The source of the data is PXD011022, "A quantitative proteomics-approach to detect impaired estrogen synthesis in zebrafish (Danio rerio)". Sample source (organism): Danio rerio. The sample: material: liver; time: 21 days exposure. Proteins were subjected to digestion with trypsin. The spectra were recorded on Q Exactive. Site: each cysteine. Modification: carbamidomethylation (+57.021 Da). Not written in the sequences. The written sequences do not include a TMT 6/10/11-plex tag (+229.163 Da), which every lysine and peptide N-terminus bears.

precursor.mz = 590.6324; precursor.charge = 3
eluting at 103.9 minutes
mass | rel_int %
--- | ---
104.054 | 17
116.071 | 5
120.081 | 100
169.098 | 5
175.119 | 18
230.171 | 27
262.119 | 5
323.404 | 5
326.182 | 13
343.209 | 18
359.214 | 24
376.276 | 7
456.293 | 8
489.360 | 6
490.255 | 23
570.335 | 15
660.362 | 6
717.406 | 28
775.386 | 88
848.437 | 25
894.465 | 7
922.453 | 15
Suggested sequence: EMLGDFMFNIPAR
Certainty: confident
PTMs: only the fixed ones
Monoisotopic mass: 1768.8843 Da
Bonds covered: 10 of 12
Ion assignments: 175.119: y1+ | 343.209: y3+ | 456.293: y4+ | 570.335: y5+ | 717.406: y6+ | 848.437: y7+ | 359.214: b1+ | 490.255: b2+ | 660.362: b4+ | 775.386: b5+ | 922.453: b6+ | 326.182: y3-NH3+ | 894.465: a6+ | 169.098: int PA | 262.119: int FN | 104.054: M immonium | 120.081: F immonium | 230.171: tag ion